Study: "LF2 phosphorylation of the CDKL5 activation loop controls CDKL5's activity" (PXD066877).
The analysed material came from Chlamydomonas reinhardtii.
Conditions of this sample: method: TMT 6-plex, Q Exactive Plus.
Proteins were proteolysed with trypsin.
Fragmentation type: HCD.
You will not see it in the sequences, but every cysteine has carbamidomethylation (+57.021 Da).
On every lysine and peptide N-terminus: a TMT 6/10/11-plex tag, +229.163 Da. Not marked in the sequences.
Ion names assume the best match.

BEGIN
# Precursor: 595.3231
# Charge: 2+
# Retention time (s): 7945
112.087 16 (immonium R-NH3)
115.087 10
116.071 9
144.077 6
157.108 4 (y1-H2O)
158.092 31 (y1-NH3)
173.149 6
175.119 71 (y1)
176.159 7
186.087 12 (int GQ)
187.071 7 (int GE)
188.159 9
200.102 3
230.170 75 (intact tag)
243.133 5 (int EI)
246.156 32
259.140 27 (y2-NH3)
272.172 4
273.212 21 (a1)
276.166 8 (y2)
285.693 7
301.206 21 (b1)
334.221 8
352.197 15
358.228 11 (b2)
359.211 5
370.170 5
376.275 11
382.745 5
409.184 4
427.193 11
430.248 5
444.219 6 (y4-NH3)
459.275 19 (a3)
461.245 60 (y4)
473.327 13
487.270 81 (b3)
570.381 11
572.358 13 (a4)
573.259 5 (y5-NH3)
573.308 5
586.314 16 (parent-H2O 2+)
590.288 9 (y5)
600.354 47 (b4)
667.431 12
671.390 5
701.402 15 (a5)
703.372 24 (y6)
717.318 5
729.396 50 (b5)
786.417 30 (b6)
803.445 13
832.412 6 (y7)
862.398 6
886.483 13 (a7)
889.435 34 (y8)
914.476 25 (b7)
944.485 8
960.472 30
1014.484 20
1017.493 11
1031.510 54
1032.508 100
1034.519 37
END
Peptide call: AGEIQ(deam)GQTR - 99%
Error: +1.3 ppm; Share of listed intensity explained: 61%; Cleavages seen: 8 of 8; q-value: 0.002; Neutral mass: 1188.632 Da; Order not fixed by the main ion series: none